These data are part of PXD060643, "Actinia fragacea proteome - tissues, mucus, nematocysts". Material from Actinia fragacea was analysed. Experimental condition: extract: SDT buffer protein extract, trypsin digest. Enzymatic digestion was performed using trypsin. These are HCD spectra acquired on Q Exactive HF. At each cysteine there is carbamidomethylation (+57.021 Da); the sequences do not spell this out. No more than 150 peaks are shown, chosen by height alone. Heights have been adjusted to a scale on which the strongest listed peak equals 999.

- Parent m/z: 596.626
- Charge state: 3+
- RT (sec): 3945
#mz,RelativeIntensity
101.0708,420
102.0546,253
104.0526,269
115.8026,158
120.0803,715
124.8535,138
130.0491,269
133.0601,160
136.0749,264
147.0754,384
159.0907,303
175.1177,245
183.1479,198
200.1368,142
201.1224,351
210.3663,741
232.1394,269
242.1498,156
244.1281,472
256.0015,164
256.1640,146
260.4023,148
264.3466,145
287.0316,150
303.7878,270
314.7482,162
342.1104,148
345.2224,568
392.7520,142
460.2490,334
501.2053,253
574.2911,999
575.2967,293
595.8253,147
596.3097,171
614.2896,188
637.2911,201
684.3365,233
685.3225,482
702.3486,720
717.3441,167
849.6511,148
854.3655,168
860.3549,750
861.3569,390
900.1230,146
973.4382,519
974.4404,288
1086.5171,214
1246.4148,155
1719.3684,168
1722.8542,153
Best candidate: FTDHIMDLLQNDLGR, probability 99%
Mods: none | Elemental formula: C77H122N22O25S | Calculated mass: 1786.8672 Da | From protein: Prominin-1-A-like isoform X1 (LOC116292800, A0A6P8HTV5) | Precursor neutral mass: 1786.856 Da | Cleavage: one end was not made by the enzyme | Order not fixed by the main ion series: F1-H4, M6-D7
Peaks accounted for: immonium Q = 101.0708, immonium M = 104.0526, immonium F = 120.0803, y_1 = 175.1177, y_2 = 232.1394, LQ internal = 242.1498, y_3 = 345.2224, y_4 = 460.2490, b_4 = 501.2053, y_5 = 574.2911, y_5 M+1 = 575.2967, b_5 = 614.2896, y_6-H2O = 684.3365, y_6-NH3 = 685.3225, y_6 = 702.3486, b_7 = 860.3549, b_7 M+1 = 861.3569, b_8 = 973.4382, b_8 M+1 = 974.4404, b_9 = 1086.5171